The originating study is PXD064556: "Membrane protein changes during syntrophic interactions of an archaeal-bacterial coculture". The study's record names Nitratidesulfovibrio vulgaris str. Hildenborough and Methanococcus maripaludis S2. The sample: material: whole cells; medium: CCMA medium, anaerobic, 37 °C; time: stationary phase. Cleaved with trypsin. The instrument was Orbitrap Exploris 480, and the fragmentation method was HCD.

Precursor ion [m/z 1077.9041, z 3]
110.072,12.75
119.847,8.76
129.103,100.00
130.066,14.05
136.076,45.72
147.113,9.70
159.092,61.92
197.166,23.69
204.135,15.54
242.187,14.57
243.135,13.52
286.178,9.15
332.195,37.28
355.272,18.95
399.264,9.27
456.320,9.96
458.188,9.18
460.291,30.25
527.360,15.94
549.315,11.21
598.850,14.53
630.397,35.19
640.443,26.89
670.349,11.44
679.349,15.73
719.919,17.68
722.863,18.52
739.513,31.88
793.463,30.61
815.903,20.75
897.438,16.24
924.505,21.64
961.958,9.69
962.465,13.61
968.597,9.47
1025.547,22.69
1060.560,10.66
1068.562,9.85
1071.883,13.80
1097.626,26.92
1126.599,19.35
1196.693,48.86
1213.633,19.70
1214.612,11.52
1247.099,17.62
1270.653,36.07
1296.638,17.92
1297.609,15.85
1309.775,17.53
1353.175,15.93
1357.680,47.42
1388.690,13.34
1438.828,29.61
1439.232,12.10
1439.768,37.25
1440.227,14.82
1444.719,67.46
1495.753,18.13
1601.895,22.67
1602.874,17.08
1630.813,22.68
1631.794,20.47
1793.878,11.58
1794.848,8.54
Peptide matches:
* KILTALVNDEVLEYWSSGSTTMYGLKGAGK (prob. 99%)
Modifications: none | Monoisotopic mass: 3230.6533 Da | Intensity explained: 85% | Bond coverage: 25 of 29 | Source protein: Protein DsvD (dsvD, Q46582) | Residues: 41-70 | Residues the ladder does not order: K1-I2, N8-D9, G24-L25, G27-A28
Fragment assignments:
129.103 → y1-H2O
136.076 → Imm-Y
147.113 → y1
159.092 → Imm-W
204.135 → y2
242.187 → b2
243.135 → internal-LE
286.178 → internal-LTA
332.195 → y4
355.272 → b3
399.264 → internal-ILTA
456.320 → b4
458.188 → internal-VNDE
460.291 → y5
527.360 → b5
549.315 → b10++
598.850 → b11++
630.397 → y7
640.443 → b6
670.349 → y14-H2O++
679.349 → y14++
719.919 → b13++
722.863 → y15++
739.513 → b7
793.463 → y8
815.903 → y16++
897.438 → y17++
924.505 → y9
961.958 → y18++
962.465 → y18++ 13C
968.597 → b9
1025.547 → y10
1071.883 → prec-H2O+++
1097.626 → b10
1126.599 → y11
1196.693 → b11
1213.633 → y12
1247.099 → y23++
1270.653 → y13
1296.638 → y24++
1309.775 → b12
1353.175 → y25++
1357.680 → y14
1388.690 → y26++
1438.828 → b13
1439.232 → y27++
1444.719 → y15
1495.753 → y28++
1601.895 → b14
1630.813 → y16
1793.878 → y17